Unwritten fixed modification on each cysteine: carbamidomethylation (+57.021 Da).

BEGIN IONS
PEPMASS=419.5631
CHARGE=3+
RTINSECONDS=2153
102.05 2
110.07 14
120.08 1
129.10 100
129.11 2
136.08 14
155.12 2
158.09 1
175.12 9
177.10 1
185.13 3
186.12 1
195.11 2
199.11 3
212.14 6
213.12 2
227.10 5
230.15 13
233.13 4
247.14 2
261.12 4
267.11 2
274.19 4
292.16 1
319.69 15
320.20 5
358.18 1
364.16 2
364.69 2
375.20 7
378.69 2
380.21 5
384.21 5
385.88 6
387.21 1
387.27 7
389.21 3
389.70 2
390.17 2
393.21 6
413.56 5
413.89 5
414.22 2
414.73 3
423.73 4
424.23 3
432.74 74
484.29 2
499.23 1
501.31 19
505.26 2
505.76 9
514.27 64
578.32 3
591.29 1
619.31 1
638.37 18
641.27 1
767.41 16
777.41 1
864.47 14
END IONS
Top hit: TKYPEHNLVR
Estimated confidence: 99%
Not ruled out: none
Molecular formula: C56H89N17O16 | Theoretical neutral mass: 1255.6673 Da | Error: +0.1 ppm | Share of listed intensity explained: 73% | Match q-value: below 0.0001 | Precursor neutral mass: 1255.667 Da | Order not shown by the fragments: none
Explained peaks: 102.05 = E immonium | 110.07 = H immonium | 136.08 = Y immonium | 158.09 = y1-NH3 | 175.12 = y1 | 199.11 = internal PE-CO | 212.14 = b2-H2O | 213.12 = b2-NH3 | 227.10 = internal PE | 230.15 = b2 | 233.13 = internal YP-CO | 261.12 = internal YP | 267.11 = internal EH | 274.19 = y2 | 292.16 = internal KY | 319.69 = y5++ | 364.16 = internal PEH | 375.20 = b3-H2O | 378.69 = b6++ | 384.21 = y6++ | 385.88 = y9+++ | 387.27 = y3 | 390.17 = internal YPE | 393.21 = b3 | 413.56 = parent-H2O+++ | 413.89 = parent-H2O+++ iso1 | 423.73 = y7-H2O++ | 424.23 = y7-NH3++ | 432.74 = y7++ | 484.29 = y4-NH3 | 501.31 = y4 | 505.26 = y8-H2O++ | 505.76 = y8-NH3++ | 514.27 = y8++ | 578.32 = y9++ | 619.31 = b5 | 638.37 = y5 | 767.41 = y6 | 864.47 = y7

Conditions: The proteins underwent trypsin digestion. Fragmentation: HCD; instrument: Orbitrap Exploris 480.